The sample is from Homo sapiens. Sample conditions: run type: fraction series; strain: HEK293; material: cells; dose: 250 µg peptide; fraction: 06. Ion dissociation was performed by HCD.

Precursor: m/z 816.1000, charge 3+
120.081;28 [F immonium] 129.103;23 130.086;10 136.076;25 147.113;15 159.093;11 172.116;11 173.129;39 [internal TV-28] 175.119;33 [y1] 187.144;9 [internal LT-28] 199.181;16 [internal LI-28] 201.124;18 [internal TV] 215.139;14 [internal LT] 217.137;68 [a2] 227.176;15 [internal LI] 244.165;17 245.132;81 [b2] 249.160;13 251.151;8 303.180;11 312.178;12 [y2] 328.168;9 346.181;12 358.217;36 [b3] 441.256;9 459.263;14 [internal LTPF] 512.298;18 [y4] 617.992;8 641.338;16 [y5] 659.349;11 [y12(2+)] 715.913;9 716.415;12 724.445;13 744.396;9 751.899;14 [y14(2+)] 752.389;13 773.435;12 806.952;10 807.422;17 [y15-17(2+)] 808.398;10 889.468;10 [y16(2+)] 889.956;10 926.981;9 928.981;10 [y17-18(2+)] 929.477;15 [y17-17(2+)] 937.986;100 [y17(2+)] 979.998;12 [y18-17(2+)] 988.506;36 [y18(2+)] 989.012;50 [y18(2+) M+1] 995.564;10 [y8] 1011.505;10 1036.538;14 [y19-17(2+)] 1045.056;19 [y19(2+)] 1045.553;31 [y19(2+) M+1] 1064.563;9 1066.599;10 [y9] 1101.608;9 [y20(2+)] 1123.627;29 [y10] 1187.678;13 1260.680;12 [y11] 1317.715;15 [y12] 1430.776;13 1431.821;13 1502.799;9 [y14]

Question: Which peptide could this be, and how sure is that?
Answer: MLILTPFQGQGHGAQLLETVHR - 90%

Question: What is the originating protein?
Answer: Histone acetyltransferase type B catalytic subunit (HAT1, O14929), residues 241 to 262.